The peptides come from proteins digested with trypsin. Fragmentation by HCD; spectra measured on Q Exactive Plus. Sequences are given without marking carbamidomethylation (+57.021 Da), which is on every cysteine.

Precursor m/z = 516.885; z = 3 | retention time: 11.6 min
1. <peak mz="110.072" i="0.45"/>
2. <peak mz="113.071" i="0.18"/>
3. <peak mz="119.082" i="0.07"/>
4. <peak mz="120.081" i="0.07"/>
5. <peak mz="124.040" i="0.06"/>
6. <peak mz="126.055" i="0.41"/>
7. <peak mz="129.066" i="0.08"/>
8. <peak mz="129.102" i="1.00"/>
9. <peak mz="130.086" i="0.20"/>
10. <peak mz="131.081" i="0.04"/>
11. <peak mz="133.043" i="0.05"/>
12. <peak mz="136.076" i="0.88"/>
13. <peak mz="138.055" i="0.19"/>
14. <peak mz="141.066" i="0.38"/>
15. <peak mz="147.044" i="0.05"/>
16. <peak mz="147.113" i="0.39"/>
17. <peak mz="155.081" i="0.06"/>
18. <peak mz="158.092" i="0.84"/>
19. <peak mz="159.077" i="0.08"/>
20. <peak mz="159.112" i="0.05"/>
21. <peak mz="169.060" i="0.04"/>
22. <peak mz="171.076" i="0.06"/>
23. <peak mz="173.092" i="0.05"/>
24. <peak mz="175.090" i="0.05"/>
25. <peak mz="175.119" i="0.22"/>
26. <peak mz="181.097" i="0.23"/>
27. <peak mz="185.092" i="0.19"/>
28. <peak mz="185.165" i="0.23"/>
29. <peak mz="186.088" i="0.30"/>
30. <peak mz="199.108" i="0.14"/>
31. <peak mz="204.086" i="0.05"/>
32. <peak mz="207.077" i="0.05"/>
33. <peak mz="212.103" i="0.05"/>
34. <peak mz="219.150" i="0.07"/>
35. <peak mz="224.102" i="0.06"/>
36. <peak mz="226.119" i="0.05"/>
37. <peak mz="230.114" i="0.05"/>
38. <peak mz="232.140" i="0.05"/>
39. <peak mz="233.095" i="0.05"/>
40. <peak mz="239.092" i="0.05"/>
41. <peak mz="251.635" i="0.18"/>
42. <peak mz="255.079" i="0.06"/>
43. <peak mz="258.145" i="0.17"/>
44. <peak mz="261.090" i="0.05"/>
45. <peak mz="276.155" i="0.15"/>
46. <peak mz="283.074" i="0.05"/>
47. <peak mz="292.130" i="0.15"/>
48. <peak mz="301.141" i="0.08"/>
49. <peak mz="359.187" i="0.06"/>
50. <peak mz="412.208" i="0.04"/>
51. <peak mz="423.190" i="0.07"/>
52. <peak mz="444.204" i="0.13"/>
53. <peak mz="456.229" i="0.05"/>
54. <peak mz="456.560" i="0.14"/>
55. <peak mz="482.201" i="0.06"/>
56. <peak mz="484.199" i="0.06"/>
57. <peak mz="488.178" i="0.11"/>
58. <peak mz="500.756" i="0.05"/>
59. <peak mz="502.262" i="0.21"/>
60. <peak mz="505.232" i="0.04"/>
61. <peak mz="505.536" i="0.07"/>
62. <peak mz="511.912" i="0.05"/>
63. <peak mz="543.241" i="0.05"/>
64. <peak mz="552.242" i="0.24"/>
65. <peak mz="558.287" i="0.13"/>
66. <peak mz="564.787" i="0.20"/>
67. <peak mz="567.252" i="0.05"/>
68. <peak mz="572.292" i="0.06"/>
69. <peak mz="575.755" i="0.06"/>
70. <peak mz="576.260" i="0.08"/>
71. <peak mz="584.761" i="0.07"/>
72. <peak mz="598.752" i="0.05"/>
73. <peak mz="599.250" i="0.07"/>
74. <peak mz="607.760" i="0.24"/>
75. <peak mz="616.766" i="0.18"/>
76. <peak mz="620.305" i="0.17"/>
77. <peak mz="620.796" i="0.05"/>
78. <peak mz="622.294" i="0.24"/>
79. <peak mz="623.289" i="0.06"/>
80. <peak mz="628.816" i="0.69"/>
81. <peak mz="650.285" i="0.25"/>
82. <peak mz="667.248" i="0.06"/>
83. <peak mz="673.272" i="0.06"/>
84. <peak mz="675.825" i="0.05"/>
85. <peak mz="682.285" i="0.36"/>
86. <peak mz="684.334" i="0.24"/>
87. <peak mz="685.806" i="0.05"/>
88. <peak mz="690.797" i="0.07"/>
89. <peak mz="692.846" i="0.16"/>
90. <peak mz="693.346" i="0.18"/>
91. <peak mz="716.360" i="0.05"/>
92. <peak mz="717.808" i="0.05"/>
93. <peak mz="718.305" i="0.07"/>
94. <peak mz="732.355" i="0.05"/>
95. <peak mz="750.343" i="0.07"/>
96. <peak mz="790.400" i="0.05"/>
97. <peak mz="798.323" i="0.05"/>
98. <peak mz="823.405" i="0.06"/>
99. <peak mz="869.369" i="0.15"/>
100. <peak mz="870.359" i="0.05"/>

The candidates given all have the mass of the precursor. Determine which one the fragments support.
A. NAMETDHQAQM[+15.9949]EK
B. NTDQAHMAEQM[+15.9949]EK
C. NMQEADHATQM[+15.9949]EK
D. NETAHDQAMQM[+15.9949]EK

Pick A, NAMETDHQAQM[+15.9949]EK. Matched b and y ions per candidate: 12 for A, 7 for B, 5 for C and 6 for D.

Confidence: high
Interpreted peaks: imm(H) at 110.072, y1-H2O+ at 129.102, y1-NH3+ at 130.086, y1+ at 147.113, a2+ at 158.092, b2-NH3+ at 169.060, b2+ at 186.088, y3++ at 212.103, y2-H2O+ at 258.145, y2+ at 276.155, y7-CH4SO++ at 412.208, y3+ at 423.190, y7++ at 444.204, int TDHQ at 482.201, y9-H2O++ at 543.241, y9++ at 552.242, y5-CH4SO+ at 558.287, y10-CH4SO++ at 584.761, y10-H2O++ at 607.760, y10++ at 616.766, y5+ at 622.294, y11-CH4SO++ at 650.285, y11-H2O++ at 673.272, y11++ at 682.285, y12-CH4SO++ at 685.806, y12++ at 717.808, y12++ M+1 at 718.305, y6+ at 750.343, y7-CH4SO+ at 823.405